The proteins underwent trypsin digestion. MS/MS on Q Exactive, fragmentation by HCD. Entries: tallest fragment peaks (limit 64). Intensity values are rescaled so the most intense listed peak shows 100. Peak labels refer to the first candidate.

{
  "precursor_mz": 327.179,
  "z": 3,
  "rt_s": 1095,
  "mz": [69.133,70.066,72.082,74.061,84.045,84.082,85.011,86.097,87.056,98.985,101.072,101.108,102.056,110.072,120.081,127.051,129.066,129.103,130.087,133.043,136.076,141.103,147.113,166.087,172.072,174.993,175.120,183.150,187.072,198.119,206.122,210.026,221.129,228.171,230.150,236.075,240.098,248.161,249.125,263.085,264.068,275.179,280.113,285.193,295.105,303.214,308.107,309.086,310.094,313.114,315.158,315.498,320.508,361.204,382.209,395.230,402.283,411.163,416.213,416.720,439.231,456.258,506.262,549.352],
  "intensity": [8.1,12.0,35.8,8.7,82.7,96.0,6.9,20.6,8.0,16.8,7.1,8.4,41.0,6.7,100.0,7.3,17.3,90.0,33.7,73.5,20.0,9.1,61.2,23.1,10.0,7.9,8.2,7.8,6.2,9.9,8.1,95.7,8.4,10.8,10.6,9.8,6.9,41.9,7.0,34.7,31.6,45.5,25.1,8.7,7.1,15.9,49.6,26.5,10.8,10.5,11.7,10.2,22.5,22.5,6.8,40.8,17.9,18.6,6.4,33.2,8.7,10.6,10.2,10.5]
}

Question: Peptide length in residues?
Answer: 9 amino acid residues.

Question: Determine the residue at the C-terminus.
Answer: Lysine, written K.

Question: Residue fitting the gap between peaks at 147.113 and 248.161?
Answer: The gap equals 101.048 and corresponds to threonine (T), which has a residue mass of 101.048.

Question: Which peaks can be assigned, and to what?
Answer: 72.08 is V immonium | 74.06 is y1 2+ | 84.05 is E-H2O immonium | 84.08 is K-NH3 immonium | 87.06 is N immonium | 101.11 is a1 | 102.06 is E immonium | 120.08 is F immonium | 129.10 is y1-H2O | 130.09 is y1-NH3 | 147.11 is y1 | 198.12 is y3 2+ | 228.17 is b2 | 230.15 is y2-H2O | 248.16 is y2 | 285.19 is b3 | 382.21 is b4-NH3 | 395.23 is y3 | 439.23 is b5-NH3 | 456.26 is b5 | 506.26 is y4-H2O

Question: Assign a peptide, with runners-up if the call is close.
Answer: KVGNGEFTK, 0.99

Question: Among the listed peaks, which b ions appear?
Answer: b2, b3 and b5.